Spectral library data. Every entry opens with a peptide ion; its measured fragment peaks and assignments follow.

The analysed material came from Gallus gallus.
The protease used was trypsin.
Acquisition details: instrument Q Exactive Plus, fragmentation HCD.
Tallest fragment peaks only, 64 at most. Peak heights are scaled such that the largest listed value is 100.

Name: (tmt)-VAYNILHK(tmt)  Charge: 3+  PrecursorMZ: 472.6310
```
101.0714 : 4
102.0552 : 8
104.0529 : 5
110.0713 : 69 immonium H
119.0490 : 4
120.0807 : 21
136.0755 : 71 immonium Y
146.0627 : 4
156.0760 : 4
158.0915 : 6
174.0565 : 4
175.1188 : 15
175.1569 : 4
188.1597 : 4
201.1236 : 4
229.1662 : 4
230.1696 : 82 cleaved tag
248.1828 : 10
251.1505 : 4 int(LH)
257.1704 : 43 y_2(2+)
262.6396 : 4
301.2424 : 6 a_1
315.2583 : 8
329.2375 : 11 b_1
331.2166 : 7
343.2525 : 16
357.2113 : 4
358.2205 : 4
359.2119 : 47
359.2534 : 4
363.1966 : 6
375.2742 : 4
376.2748 : 87 y_1
386.2570 : 5
393.2866 : 4
400.2744 : 32 b_2
411.2224 : 12
433.2965 : 15
444.3058 : 19
447.3103 : 5
463.3064 : 16
489.3588 : 8
495.3192 : 3 y_2-H2O
510.2891 : 5
513.3328 : 65 y_2
535.3434 : 5 a_3
543.3305 : 8
562.3429 : 6
563.3384 : 44 b_3
596.3483 : 5
604.3911 : 5
610.3724 : 6
618.3206 : 4
626.4149 : 17 y_3
639.3312 : 4
640.3333 : 4
649.3842 : 8 a_4
676.3753 : 6
677.3801 : 100 b_4
677.4992 : 4
753.4048 : 5
762.4714 : 11 a_5
790.4644 : 26 b_5
903.5436 : 8 b_6
```
Probability: 99%

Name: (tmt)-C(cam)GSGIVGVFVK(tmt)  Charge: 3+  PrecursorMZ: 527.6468
```
103.0545 : 3
110.0717 : 2
114.4535 : 1
120.0715 : 2
120.0806 : 62 immonium F
136.0758 : 3
136.7189 : 1
143.1179 : 2
152.2619 : 1
157.0965 : 4 int(VG)
175.1186 : 2
188.1600 : 2
218.0340 : 1
219.1485 : 20 int(VF-CO)
230.1693 : 28 cleaved tag
247.1435 : 5 int(VF)
248.1797 : 11
256.1653 : 2 int(VGV)
259.1442 : 2
304.1651 : 3 int(GVF)
331.2528 : 2
338.6841 : 7
352.6829 : 4
362.2059 : 1 a_1
376.2745 : 100 y_1
390.1995 : 6 b_1
402.2161 : 3
416.7287 : 5
430.7258 : 3
447.2205 : 3 b_2
465.2897 : 3
473.3284 : 2
474.3406 : 2
475.3426 : 71 y_2
475.4119 : 3
507.3104 : 2
534.2544 : 9 b_3
563.2792 : 3 a_4
573.2620 : 3 b_4-H2O
590.2752 : 4
591.2736 : 60 b_4
591.3685 : 3
604.3859 : 2
621.4117 : 3
622.4113 : 64 y_3
622.5143 : 2
625.4483 : 2
632.3602 : 2
669.8751 : 2
676.3631 : 29 a_5
703.3651 : 3
704.3580 : 81 b_5
704.4883 : 2
706.3516 : 3
721.4704 : 4
775.4322 : 3 a_6
778.4992 : 17 y_5
803.4268 : 18 b_6
860.4468 : 70 b_7
862.4402 : 5
877.5626 : 2 y_6
931.5161 : 3 a_8
959.5161 : 12 b_8
960.5046 : 5
```
Probability: 99%

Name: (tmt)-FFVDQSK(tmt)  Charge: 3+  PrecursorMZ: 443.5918
```
100.3577 : 2
101.0709 : 11 immonium Q
110.0713 : 3
115.0865 : 19
120.0807 : 19 immonium F
133.0605 : 9
171.0763 : 5
199.0712 : 3
211.1383 : 2
211.7534 : 2
215.1017 : 6 int(VD)
223.1520 : 4 y_2-H2O(2+)
230.1694 : 41 cleaved tag
232.1562 : 4 y_2(2+)
244.0938 : 2 int(DQ)
248.1787 : 3
262.0693 : 2
278.6679 : 2
287.1807 : 6 y_3-H2O(2+)
292.6631 : 3
299.4599 : 3
329.2381 : 3
329.7229 : 2
336.1833 : 2
349.2414 : 12 a_1
375.2720 : 3
376.2751 : 56 y_1
377.2366 : 61 b_1
445.2957 : 4 y_2-H2O
459.2855 : 2
463.3063 : 67 y_2
463.3625 : 2
465.6277 : 2
473.2878 : 2
491.2967 : 2
496.3102 : 15 a_2
523.3054 : 6
524.3055 : 100 b_2
556.3264 : 5
557.3459 : 3
573.3474 : 3
574.3378 : 26 y_3-NH3
591.3633 : 9 y_3
595.3786 : 8 a_3
623.3735 : 31 b_3
653.3445 : 4
658.3581 : 6
671.3519 : 3
672.3732 : 21
706.3859 : 4 y_4
738.4006 : 23 b_4
1050.0050 : 3
```
Probability: 99%

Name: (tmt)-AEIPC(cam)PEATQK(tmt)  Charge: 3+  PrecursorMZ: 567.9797
```
101.0713 : 3 immonium Q
102.0552 : 2 immonium E
110.0714 : 4
115.0867 : 21
116.0167 : 2
120.0807 : 2
133.0427 : 2 immonium C(cam)
167.0818 : 2
173.0922 : 2 int(AT)
175.1183 : 3
176.1591 : 2
199.1076 : 17 int(PE-CO)
227.1023 : 32 int(PE)
229.1287 : 4
230.0946 : 10 int(PC(cam)-CO)
230.1697 : 22 cleaved tag
243.6641 : 3
244.1571 : 2 y_2-NH3(2+)
252.1361 : 2
252.6707 : 2 y_2(2+)
258.0904 : 9 int(PC(cam))
264.1546 : 2
298.1385 : 11 int(PEA)
301.2091 : 5 b_1
320.6963 : 4
329.2085 : 4
330.2682 : 2
375.2697 : 2
376.2749 : 34 y_1
381.1765 : 3
402.2535 : 5 a_2
429.2502 : 5
430.2489 : 56 b_2
433.7484 : 2
442.7527 : 3 y_6-H2O(2+)
444.2645 : 4
451.7593 : 5 y_6(2+)
484.1833 : 2 int(PC(cam)PE)
487.3072 : 7 y_2-NH3
504.3336 : 23 y_2
515.3400 : 15 a_3
542.3265 : 5
543.3332 : 100 b_3
604.3727 : 2
605.3810 : 30 y_3
640.3851 : 5 b_4
658.4111 : 6 y_4-H2O
659.4023 : 2
676.4177 : 29 y_4
691.3976 : 3
709.4070 : 14
771.8674 : 2
772.4197 : 18 a_5
772.8749 : 2
773.4124 : 4
787.4544 : 5 y_5-H2O
799.4101 : 2
800.4145 : 39 b_5
805.4575 : 6 y_5
806.4433 : 2
866.4966 : 2
884.4990 : 5 y_6-H2O
902.5109 : 14 y_6
977.5162 : 3
```
Probability: 99%